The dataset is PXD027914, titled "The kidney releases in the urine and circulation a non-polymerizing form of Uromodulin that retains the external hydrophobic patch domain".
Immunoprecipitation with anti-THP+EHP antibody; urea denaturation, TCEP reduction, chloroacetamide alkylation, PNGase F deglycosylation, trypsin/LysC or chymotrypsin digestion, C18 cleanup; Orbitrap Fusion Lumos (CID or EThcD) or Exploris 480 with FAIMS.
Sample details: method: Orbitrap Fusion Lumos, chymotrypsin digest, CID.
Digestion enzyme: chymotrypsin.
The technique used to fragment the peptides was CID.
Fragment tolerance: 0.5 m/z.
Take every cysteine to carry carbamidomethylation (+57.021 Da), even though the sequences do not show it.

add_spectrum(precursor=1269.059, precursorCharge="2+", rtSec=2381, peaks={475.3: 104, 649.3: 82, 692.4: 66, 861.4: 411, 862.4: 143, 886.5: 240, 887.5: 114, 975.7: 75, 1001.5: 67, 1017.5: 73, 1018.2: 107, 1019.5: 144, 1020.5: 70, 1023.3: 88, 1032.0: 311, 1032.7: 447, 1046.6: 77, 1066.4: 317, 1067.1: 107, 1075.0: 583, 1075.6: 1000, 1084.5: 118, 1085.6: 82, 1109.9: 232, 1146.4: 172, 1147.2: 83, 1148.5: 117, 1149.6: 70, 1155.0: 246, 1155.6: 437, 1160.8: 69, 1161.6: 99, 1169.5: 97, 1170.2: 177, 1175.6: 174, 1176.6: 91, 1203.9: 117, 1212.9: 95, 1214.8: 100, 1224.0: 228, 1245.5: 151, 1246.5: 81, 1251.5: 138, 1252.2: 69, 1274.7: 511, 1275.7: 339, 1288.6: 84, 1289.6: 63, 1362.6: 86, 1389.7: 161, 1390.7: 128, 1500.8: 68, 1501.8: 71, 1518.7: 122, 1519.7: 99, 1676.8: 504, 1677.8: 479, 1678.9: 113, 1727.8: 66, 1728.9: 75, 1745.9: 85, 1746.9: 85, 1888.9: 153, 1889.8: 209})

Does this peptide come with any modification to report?
No modification to report.

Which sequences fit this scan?
#1 AKCDSSPDSAEDVRKVCQDCPL, 99%

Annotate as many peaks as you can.
b19^2+ = 1075.0; y10 = 1274.7; y14 = 1676.8; y14 M+1 = 1677.8; b8 = 861.4; y10 M+1 = 1275.7; y18^2+ = 1032.0; b20^2+ = 1155.0; y16 M+1 = 1889.8; y9 = 1175.6; y11 = 1389.7; y16 = 1888.9; b12-18 = 1245.5; b10 or y8 = 1019.5; b8 M+1 = 862.4; y11 M+1 = 1390.7; y12 or b14 = 1518.7; b11 = 1148.5; b4 = 475.3; y20^2+ = 1169.5; y9 M+1 = 1176.6; b13 = 1362.6; b16 = 1745.9; b16 M+1 = 1746.9; b6 = 649.3; b18^2+ = 1017.5; b11 M+1 = 1149.6; b16-18 = 1727.8

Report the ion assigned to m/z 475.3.
m/z 475.3: b4, the first 4 residues (AKCD), charge 1+.

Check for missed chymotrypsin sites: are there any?
It has none.